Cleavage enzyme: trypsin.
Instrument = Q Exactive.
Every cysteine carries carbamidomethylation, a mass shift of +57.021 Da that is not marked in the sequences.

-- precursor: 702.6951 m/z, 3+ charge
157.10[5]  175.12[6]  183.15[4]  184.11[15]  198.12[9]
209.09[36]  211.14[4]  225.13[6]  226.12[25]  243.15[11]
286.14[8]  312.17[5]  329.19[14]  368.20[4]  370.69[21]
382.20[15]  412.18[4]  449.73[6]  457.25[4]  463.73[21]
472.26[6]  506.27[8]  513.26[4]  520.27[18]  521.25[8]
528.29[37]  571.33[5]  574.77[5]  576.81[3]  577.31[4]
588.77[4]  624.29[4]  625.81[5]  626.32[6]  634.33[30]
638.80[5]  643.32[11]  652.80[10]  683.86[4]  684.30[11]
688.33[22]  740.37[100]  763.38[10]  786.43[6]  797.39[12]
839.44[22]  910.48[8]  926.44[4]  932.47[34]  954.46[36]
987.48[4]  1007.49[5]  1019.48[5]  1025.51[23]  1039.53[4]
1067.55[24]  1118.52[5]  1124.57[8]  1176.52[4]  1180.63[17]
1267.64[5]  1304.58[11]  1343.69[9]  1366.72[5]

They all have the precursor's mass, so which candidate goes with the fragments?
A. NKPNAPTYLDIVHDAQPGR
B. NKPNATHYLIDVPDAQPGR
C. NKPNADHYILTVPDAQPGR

Choice B, NKPNATHYLIDVPDAQPGR. b and y ions matched to peaks: 7 for A, 26 for B and 14 for C.

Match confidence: firm, 99%
What each peak is:
ion	m/z
y7	740.37
y5	528.29
y9	954.46
y17²⁺	932.47
b11²⁺	634.33
b2-NH3	226.12
y10	1067.55
y8	839.44
b8²⁺	463.73
y7²⁺	370.69
b9²⁺	520.27
y11	1180.63
b7²⁺	382.20
y3	329.19
y6	643.32
b2	243.15
b7	763.38
y12	1343.69
int PNATH	521.25
b6	626.32
y1	175.12
b2-H2O	225.13
b11	1267.64
b12	1366.72
y3-NH3	312.17
b11-NH3²⁺	625.81
b12²⁺	683.86
b10²⁺+i	577.31
b9	1039.53
int PDAQ	412.18
y4	457.25
b8	926.44
b10²⁺	576.81